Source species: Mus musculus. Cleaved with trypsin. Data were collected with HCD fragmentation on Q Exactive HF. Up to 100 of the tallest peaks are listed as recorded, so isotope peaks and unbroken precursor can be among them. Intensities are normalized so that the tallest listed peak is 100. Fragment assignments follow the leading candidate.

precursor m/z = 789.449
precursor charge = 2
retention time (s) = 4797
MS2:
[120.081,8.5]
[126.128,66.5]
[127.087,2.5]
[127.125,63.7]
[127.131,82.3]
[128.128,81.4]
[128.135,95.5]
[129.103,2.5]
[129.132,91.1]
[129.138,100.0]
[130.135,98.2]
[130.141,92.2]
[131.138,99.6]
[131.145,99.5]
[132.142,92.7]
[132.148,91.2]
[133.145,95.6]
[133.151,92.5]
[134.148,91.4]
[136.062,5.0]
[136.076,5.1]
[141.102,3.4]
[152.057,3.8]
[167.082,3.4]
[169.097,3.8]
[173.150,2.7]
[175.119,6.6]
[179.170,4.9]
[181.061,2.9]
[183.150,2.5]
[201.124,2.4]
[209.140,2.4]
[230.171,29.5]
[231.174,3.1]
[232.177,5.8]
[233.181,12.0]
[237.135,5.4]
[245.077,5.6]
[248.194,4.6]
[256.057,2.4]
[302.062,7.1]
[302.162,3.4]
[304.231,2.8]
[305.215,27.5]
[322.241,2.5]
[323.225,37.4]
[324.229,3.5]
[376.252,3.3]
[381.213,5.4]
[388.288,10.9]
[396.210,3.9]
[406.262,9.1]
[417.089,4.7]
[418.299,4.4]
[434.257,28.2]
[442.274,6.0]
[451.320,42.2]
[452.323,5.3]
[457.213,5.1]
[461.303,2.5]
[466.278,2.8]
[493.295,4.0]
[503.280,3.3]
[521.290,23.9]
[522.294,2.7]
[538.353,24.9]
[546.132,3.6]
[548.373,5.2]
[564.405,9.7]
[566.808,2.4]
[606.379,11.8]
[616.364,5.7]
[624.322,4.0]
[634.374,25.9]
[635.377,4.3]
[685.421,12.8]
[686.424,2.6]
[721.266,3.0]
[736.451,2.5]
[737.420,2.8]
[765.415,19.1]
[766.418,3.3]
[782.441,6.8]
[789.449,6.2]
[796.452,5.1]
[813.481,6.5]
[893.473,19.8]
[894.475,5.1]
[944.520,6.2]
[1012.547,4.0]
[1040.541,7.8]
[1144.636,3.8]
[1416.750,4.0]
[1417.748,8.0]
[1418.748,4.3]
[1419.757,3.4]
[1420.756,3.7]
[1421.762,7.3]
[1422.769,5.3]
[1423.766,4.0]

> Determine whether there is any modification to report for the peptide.
Yes, specifically a TMTpro tag on the N-terminus and a TMTpro tag on K8.

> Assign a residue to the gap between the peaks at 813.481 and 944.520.
With a residue mass of 131.040, methionine (M) matches the gap of 131.039.

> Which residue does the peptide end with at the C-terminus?
It is lysine (K).

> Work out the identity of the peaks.
451.32	y1
538.35	y2
685.42	y3
813.48	y4
944.52	y5
1144.64	y7
434.26	b1
521.29	b2
634.37	b3
765.42	b4
893.47	b5
1040.54	b6
796.45	y4-17
503.28	b2-18
616.36	b3-18
406.26	a1
493.30	a2
606.38	a3
737.42	a4
1012.55	a6
789.45	precursor(2+)
201.12	internal SL
120.08	imm F
305.22	cleaved tag
126.13	tag reporter
127.13	tag reporter
127.13	tag reporter
128.13	tag reporter
128.14	tag reporter
129.13	tag reporter
129.14	tag reporter
130.14	tag reporter
130.14	tag reporter
131.14	tag reporter
131.15	tag reporter
132.14	tag reporter
132.15	tag reporter
133.15	tag reporter
133.15	tag reporter
134.15	tag reporter
452.32	y1 13C
522.29	b2 13C
635.38	b3 13C
686.42	y3 13C
766.42	b4 13C
894.48	b5 13C

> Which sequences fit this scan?
1) (tmtpro)-ESLMQFSK(tmtpro), probability 99%

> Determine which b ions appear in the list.
b1, b2, b3, b4, b5 and b6.